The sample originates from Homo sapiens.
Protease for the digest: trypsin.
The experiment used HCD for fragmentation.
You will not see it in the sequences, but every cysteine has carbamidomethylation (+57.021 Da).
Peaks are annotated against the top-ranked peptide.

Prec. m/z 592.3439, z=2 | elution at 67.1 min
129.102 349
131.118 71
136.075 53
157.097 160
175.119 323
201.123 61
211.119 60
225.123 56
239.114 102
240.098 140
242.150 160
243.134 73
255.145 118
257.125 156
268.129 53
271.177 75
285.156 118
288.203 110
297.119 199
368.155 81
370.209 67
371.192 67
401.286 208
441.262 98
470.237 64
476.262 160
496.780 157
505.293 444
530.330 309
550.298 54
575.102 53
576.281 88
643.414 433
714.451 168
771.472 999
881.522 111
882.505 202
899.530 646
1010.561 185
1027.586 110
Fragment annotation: {"175.119": "y1 +R", "288.203": "y2 +L", "401.286": "y3 +L", "530.330": "y4 +E", "643.414": "y5 +L", "714.451": "y6 +A", "771.472": "y7 +G", "899.530": "y8 +Q", "1027.586": "y9 +Q", "157.097": "b1 +[Carbamyl]-I", "285.156": "b2 +Q", "470.237": "b4 +QG", "271.177": "y2-NH3", "881.522": "y8-H2O", "882.505": "y8-NH3", "441.262": "y8-H2O^2", "1010.561": "y9-NH3", "505.293": "y9-H2O^2", "268.129": "b2-NH3", "129.102": "a1", "225.123": "int(LE-H2O)", "242.150": "int(GAL)", "243.134": "int(LE)", "257.125": "int(QQ)", "370.209": "int(QGAL)", "371.192": "int(GALE)"}
Possible identities:
1) [Carbamyl]-IQQGALELLR	0.99
Modified residues: carbamylation on the N-terminus
Chemical formula: C51H90N16O16
Error: +1.0 ppm
Bonds covered: 9 of 9
Source protein: Nuclear pore complex protein Nup205 (NUP205, Q92621)
Residues: 1566-1575
Precursor neutral mass: 1182.673 Da
Residues whose order the peaks leave open: none